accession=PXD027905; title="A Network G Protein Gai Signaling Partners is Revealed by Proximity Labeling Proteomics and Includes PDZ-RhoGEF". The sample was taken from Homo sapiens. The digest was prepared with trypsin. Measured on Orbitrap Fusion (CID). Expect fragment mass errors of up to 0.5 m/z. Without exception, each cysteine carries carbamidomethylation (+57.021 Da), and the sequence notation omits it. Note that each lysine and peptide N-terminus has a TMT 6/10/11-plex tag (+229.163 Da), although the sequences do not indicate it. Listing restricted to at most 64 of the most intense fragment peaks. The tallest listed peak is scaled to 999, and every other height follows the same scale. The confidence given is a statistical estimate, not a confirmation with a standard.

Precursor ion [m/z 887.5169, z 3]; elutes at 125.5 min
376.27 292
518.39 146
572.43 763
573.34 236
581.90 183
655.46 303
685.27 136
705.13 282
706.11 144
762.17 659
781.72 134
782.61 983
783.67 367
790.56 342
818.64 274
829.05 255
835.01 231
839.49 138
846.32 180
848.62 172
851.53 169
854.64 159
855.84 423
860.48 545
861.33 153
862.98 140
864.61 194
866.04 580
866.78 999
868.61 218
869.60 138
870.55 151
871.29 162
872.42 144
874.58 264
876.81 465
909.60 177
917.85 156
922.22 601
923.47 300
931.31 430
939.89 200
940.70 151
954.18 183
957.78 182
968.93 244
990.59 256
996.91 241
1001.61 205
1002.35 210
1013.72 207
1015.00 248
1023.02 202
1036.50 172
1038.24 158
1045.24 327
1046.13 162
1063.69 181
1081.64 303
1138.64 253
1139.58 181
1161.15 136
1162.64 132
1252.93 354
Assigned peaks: y1 = 376.27, y3 = 572.43, y3 iso1 = 573.34, b8^2 = 581.90, b9^2 = 655.46, b10^2 = 705.13, b11^2 = 762.17, y5 = 782.61, y5 iso1 = 783.67, b12^2 = 790.56, b5-H2O = 851.53, b15^2 = 939.89, b17^2 = 1045.24, b7 = 1063.69, y8 = 1081.64, y9 = 1138.64, y9 iso1 = 1139.58, b8 = 1162.64, y10 = 1252.93
Peptide call: LLHYLGHVM(+15.99)VNGPTTPIPVK (99%)
PTMs: oxidation on M9; Molecular formula: C118[13C]8H204N28[15N]2O30S; Calculated mass: 2659.5289 Da; Matched intensity: 37%; Bonds covered: 9 of 19; Source protein: Pyruvate carboxylase, mitochondrial (PC, P11498); Position in protein: 500-519; Taxon: Homo sapiens; Order not fixed by the main ion series: L1-H7, P13-T15, P16-I17, P18-V19